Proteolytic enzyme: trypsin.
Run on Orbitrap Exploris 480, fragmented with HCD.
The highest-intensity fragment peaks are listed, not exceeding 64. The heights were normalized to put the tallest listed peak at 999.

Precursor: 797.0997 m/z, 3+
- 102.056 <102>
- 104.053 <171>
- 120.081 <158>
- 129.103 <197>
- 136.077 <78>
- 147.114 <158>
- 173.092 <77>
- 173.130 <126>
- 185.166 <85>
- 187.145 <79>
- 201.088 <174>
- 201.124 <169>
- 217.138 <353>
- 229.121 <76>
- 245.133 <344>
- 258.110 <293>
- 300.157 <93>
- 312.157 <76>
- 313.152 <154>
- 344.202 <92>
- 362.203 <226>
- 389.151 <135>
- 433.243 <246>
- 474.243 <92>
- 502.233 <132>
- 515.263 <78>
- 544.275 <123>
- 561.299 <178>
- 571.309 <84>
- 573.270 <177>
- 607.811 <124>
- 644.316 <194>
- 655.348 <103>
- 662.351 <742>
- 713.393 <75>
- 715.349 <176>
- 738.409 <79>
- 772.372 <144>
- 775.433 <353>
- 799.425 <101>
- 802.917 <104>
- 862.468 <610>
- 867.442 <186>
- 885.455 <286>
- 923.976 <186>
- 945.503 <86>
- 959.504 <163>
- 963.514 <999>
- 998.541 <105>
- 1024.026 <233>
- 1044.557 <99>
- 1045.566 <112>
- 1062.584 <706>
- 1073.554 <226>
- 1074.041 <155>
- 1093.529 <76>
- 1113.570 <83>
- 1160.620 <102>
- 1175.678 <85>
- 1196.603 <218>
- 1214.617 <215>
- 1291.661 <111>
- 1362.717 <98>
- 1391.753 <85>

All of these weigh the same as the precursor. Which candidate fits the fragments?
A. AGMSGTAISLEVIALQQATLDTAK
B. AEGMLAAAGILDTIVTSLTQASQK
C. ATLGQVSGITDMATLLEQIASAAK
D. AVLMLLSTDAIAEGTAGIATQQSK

B (AEGMLAAAGILDTIVTSLTQASQK). Matched b and y ions: 1 for A, 23 for B, 3 for C and 4 for D.

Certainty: near certain
Fragment assignments: 963.514 y_9; 662.351 y_6; 1062.584 y_10; 862.468 y_8; 775.433 y_7; 217.138 int. ML-CO; 245.133 int. ML; 258.110 b_3; 885.455 b_10; 433.243 y_4; 362.203 y_3; 1196.603 b_13-H2O; 1214.617 b_13; 129.103 y_1-H2O; 644.316 b_7; 867.442 b_10-H2O; 561.299 y_5; 573.270 b_6; 715.349 b_8; 201.088 b_2; 104.053 imm(M); 201.124 int. VT; 147.114 y_1; 772.372 b_9; 389.151 b_4; 502.233 b_5; 173.130 int. VT-CO; 544.275 y_5-NH3; 1045.566 y_10-NH3; 998.541 b_11; 102.056 imm(E); 474.243 a_5; 945.503 y_9-H2O; 1175.678 y_11; 1391.753 y_13; 1113.570 b_12; 173.092 a_2; 229.121 int. LD